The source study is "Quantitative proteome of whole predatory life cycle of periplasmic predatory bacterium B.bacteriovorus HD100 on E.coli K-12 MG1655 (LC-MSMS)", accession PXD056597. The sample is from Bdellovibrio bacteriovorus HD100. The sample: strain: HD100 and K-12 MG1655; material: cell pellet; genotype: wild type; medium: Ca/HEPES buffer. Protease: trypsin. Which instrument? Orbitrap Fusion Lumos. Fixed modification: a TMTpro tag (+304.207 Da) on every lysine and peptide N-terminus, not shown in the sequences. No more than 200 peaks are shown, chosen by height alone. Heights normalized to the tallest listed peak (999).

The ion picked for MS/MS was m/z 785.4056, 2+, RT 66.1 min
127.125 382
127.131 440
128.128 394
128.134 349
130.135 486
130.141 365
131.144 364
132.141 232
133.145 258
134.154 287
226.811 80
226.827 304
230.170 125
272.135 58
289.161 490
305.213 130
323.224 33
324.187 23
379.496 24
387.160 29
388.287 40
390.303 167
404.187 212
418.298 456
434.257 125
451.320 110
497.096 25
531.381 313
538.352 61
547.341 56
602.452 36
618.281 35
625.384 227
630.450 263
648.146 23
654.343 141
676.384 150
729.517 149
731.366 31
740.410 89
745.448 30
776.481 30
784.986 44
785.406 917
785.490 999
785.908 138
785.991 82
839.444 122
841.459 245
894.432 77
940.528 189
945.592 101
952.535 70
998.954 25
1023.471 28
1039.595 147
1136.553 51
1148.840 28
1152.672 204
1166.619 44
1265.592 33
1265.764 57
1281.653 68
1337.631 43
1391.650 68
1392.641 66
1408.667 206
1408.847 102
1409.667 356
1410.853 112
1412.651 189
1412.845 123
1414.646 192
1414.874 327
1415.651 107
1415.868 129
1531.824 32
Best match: EIEYLVDDNR
ID confidence: 0.99
Other contenders: nothing close
Elemental formula: C62[13C]7H109N15[15N]2O24
Theoretical neutral mass: 1568.8007 Da
Precursor error: -2.6 ppm
Intensity explained: 48%
Cleavages seen: 7 of 9
Protein: Uncharacterized protein (Bd2680, Q6MJT8)
Order taken from the database: V6-D7, N9-R10
Assigned peaks: 127.125 reporter ion, 127.131 reporter ion, 128.128 reporter ion, 128.134 reporter ion, 130.135 reporter ion, 130.141 reporter ion, 131.144 reporter ion, 132.141 reporter ion, 133.145 reporter ion, 134.154 reporter ion, 272.135 y2-NH3, 289.161 y2, 305.213 tag ion, 387.160 y3-NH3, 404.187 y3, 434.257 b1, 547.341 b2, 618.281 y5, 676.384 b3, 731.366 y6, 785.406 precursor^2+, 785.908 precursor^2+ isotope, 839.444 b4, 894.432 y7, 952.535 b5, 1023.471 y8, 1136.553 y9, 1166.619 b7, 1281.653 b8
Further peaks fit a co-eluting peptide: IIVVTDSSK (2+), giving 451.320 y1, 531.381 b2, 538.352 y2, 625.384 y3, 630.450 b3, 729.517 b4, 740.410 y4, 841.459 y5, 940.528 y6, 945.592 b6, 1039.595 y7, 1152.672 y8